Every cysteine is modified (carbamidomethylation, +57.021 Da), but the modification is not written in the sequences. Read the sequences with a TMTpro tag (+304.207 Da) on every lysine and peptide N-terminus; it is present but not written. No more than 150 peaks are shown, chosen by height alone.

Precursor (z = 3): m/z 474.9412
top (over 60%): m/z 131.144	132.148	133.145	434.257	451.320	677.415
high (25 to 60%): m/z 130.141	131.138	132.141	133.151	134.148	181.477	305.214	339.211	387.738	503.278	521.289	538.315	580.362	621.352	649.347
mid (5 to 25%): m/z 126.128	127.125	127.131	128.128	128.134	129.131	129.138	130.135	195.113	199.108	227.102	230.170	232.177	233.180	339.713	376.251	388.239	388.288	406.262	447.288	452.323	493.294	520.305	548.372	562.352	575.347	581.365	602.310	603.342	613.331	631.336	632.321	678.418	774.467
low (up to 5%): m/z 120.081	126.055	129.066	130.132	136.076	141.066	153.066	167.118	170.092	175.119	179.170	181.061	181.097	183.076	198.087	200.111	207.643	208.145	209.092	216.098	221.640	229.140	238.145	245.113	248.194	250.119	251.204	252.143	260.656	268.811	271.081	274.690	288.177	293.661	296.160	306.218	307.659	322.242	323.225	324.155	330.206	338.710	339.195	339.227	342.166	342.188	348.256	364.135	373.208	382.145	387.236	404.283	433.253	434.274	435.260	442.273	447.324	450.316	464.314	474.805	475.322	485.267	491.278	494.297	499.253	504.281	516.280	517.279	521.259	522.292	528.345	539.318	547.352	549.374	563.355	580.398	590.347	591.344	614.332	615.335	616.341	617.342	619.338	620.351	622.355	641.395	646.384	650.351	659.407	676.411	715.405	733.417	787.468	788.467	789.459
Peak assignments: tag reporter (126.128); tag reporter (127.125); tag reporter (127.131); tag reporter (128.128); tag reporter (128.134); tag reporter (129.131); tag reporter (129.138); tag reporter (130.132); tag reporter (130.135); tag reporter (130.141); tag reporter (131.138); tag reporter (131.144); tag reporter (132.141); tag reporter (132.148); tag reporter (133.145); tag reporter (133.151); tag reporter (134.148); int. PP-CO (167.118); int. PP (195.113); int. SQ-H2O (198.087); int. PE-CO (199.108); int. PE-CO isotope (200.111); int. PE-H2O (209.092); int. SQ (216.098); int. PE (227.102); intact tag (305.214); intact tag isotope (306.218); int. PPE (324.155); y3-H2O++ (330.206); y3++ (339.211); y3++ isotope (339.713); y4++ (387.738); y4++ isotope (388.239); a1 (406.262); b1 (434.257); b1 isotope (435.260); y1 (451.320); y1 isotope (452.323); a2 (493.294); a2 isotope (494.297); b2-H2O (503.278); b2-H2O isotope (504.281); b2 (521.289); b2 isotope (522.292); y2-H2O (562.352); y2-H2O isotope (563.355); y2 (580.362); y2 isotope (581.365); a3 (621.352); a3 isotope (622.355); b3-H2O (631.336); b3-NH3 (632.321); b3 (649.347); b3 isotope (650.351); y3-H2O (659.407); y3 (677.415); y3 isotope (678.418); y4 (774.467)
Peptide call: ESQPPEK
ID confidence: 0.95
Elemental formula: C50[13C]14H105N11[15N]4O20; Monoisotopic mass: 1421.8011 Da; Error: +0.4 ppm; Bond coverage: 6 of 6; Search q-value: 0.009; Precursor neutral mass: 1421.802 Da

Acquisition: Organisms in this study: Homo sapiens and Mus musculus. The sample: run type: fraction series; material: hippocampus; tmt channels: wild type and Crbn knockout mice (4 each); fraction: 10. Cleaved with trypsin. For these measurements the instrument was Orbitrap Eclipse and fragmentation was done by HCD.